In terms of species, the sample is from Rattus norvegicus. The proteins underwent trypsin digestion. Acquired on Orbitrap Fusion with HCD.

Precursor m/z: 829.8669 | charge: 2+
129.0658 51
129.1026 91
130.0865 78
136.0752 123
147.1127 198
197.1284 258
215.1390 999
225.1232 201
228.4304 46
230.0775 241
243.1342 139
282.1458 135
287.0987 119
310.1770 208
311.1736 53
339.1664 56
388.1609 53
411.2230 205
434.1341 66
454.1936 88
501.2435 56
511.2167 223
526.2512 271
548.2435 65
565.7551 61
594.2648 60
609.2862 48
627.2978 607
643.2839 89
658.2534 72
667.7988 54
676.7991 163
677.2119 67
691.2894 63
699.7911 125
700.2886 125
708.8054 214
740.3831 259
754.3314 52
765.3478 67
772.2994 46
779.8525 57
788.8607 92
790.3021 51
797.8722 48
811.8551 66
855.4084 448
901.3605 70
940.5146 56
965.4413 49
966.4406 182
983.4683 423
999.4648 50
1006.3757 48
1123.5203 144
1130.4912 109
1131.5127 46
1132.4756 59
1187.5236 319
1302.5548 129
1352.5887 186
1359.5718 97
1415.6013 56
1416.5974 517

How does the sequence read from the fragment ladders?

For precursor m/z 829.8669 and charge 2+: neutral mass 1657.719 Da.

The y-ion series, read from the C-terminus, with a start of 19.018 (water plus a proton):
y1 147.1127: +128.0949 = K
y2 310.1770: +163.0643 = Y
y3 411.2230: +101.0460 = T
y4 526.2512: +115.0282 = D
y5 627.2978: +101.0466 = T
y6 740.3831: +113.0853 = L/I
y7 855.4084: +115.0253 = D
y8 983.4683: +128.0599 = Q
y10 1187.5236: +204.0553 = possibly G + M(+15.99)
y11 1302.5548: +115.0312 = D
y12 1359.5718: +57.0170 = G
y13 1416.5974: +57.0256 = G
Last y ion to whole peptide (MH+): 242.13 = possibly E + L/I, or K + N

The steps fix (242.13 Da)GGD(204.0553 Da)QDLTDTYK, where a mass stands for residues that they leave open. L = Leu or Ile.

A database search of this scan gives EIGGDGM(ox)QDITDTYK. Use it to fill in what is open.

EI accounts for the 242.13 gap (calc. 242.127).
GM(ox) accounts for the 204.0553 gap (calc. 204.057).
The whole peptide comes to 1657.714 Da, against 1657.719 measured.

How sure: 99%
Peak assignments: 129.1026 y1-H2O; 130.0865 y1-NH3; 136.0752 Y immonium; 147.1127 y1; 215.1390 a2; 225.1232 b2-H2O; 230.0775 GGD internal; 243.1342 b2; 282.1458 b3-H2O; 287.0987 GGDG internal; 310.1770 y2; 339.1664 b4-H2O; 411.2230 y3; 454.1936 b5-H2O; 511.2167 b6-H2O; 526.2512 y4; 565.7551 y9^2; 594.2648 y10^2; 609.2862 y5-H2O; 627.2978 y5; 658.2534 b7-H2O; 676.7991 y13-CH4SO^2; 699.7911 y13-H2O^2; 700.2886 y13-NH3^2; 708.8054 y13^2; 740.3831 y6; 765.3478 y14^2; 855.4084 y7; 966.4406 y8-NH3; 983.4683 y8; 1123.5203 y10-CH4SO; 1187.5236 y10; 1302.5548 y11; 1352.5887 y13-CH4SO; 1359.5718 y12; 1416.5974 y13